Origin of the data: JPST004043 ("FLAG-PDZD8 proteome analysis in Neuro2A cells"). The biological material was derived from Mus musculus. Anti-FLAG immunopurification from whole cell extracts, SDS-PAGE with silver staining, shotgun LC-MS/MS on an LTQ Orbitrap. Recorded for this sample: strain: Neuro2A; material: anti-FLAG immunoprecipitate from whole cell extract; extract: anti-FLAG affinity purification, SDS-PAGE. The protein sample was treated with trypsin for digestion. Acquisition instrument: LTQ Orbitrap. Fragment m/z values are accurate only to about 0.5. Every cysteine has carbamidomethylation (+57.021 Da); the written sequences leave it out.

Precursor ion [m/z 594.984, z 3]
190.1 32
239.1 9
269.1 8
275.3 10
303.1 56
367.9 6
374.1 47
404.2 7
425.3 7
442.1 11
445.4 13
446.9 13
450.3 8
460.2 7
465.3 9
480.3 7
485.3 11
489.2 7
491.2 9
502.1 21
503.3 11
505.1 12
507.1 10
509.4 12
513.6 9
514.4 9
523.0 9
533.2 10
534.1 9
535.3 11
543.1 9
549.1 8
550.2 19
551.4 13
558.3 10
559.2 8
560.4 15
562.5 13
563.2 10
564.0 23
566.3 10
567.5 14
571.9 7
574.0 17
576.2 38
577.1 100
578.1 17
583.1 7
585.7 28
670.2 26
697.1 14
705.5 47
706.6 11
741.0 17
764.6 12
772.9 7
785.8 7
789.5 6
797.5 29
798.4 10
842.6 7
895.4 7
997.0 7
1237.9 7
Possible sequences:
1) [Acetyl]-M[Oxidation]LAAGVGGQGERLPGRR, confident, 99%
Calculated monoisotopic mass: 1781.9319 Da
Matched intensity: 31%
Backbone bonds with an ion: 8 of 16
Order taken from the database: V6-G7, Q9-L13, P14-R17
Interpreted peaks: 190.1 b1 | 303.1 b2 | 374.1 b3 | 485.3 y4 | 502.1 b5 | 535.3 y9++ | 563.2 y10++ | 670.2 y13++ | 705.5 y14++ | 741.0 y15++ | 797.5 y16++